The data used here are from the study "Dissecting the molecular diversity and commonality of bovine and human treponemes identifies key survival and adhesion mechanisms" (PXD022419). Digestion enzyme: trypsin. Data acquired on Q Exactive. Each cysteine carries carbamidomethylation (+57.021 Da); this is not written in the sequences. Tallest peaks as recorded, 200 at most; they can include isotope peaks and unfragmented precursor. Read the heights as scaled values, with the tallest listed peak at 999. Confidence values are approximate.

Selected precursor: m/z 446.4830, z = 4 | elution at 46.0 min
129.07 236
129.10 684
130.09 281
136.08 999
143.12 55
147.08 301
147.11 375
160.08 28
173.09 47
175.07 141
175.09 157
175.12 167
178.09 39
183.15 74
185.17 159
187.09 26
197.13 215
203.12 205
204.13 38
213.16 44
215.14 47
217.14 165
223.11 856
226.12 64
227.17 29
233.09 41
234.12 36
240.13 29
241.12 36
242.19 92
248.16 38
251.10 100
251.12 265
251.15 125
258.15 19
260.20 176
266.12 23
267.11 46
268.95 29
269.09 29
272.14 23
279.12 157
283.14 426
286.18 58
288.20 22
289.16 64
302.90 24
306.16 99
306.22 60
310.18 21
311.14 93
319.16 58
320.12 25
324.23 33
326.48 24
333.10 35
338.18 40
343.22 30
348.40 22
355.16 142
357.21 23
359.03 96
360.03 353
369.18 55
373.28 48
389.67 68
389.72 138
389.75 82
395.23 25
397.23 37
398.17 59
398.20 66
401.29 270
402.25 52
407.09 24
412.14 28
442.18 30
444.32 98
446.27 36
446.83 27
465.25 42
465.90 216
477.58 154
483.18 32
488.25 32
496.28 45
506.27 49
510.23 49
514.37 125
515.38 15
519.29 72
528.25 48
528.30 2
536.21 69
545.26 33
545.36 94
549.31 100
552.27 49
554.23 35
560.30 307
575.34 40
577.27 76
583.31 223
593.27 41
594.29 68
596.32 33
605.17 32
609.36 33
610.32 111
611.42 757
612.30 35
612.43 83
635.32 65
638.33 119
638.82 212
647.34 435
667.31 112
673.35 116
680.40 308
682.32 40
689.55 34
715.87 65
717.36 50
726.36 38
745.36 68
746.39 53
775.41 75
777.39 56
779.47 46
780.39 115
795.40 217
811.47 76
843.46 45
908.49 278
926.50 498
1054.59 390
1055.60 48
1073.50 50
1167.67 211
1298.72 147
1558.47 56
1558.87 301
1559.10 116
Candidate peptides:
1. SSYFMLKDEHTALLK, 0.99
PTMs: none; Monoisotopic mass: 1781.9022 Da; Share of listed intensity explained: 30%; Backbone bonds with an ion: 11 of 14; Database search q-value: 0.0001; Precursor neutral mass: 1781.903 Da
Annotated peaks:
147.11 → y1
260.20 → y2
373.28 → y3
444.32 → y4
545.36 → y5
811.47 → y7
926.50 → y8
1054.59 → y9
1167.67 → y10
1298.72 → y11
175.07 → b2
129.10 → y1-H2O
130.09 → y1-NH3
242.19 → y2-H2O
397.23 → y7-H2O++
908.49 → y8-H2O
575.34 → y10-H2O++
320.12 → b3-H2O
147.08 → a2
286.18 → internal TAL
357.21 → internal LKD
442.18 → internal YFM
488.25 → internal MLKD
510.23 → internal KDEH
136.08 → immonium Y
Apparently also in the isolation window: IVALTFTK, 2+, precursor 446.78. Ions: b2 213.16, y2 248.16, y3 395.23, y4 496.28, y6 680.40, y7 779.47